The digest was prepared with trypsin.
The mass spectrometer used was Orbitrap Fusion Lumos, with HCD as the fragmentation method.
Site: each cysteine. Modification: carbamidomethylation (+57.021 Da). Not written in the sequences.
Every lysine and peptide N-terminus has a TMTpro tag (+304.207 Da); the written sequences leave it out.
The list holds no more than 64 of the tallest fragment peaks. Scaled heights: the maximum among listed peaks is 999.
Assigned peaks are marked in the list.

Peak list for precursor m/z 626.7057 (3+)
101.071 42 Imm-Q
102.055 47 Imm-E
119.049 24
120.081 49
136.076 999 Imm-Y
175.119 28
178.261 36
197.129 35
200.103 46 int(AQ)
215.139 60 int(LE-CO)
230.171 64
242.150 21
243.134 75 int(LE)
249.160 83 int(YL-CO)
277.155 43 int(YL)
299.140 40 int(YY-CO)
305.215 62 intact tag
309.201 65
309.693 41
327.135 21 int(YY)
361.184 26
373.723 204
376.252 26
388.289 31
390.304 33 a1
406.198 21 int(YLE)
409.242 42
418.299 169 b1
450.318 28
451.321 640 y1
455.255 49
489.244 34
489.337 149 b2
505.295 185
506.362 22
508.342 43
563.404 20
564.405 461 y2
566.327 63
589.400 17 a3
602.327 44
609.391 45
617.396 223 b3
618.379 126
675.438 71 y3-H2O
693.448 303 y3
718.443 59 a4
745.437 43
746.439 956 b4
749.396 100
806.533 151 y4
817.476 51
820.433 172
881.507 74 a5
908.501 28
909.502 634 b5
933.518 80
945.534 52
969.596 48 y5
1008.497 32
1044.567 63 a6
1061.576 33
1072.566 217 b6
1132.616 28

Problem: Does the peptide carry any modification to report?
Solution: Modifications to report: none.

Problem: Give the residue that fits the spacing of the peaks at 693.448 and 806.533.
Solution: The separation is 113.085, consistent with leucine or isoleucine (L/I) at residue mass 113.084.

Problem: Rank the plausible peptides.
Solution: IAQEYYLELK
How sure: probable, 90%

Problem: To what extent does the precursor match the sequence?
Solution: The error is +8.4 ppm, given a calculated m/z of 626.7005.

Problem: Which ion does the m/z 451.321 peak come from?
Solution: The signal at m/z 451.321 is annotated y1: the last residue (K), charge 1+.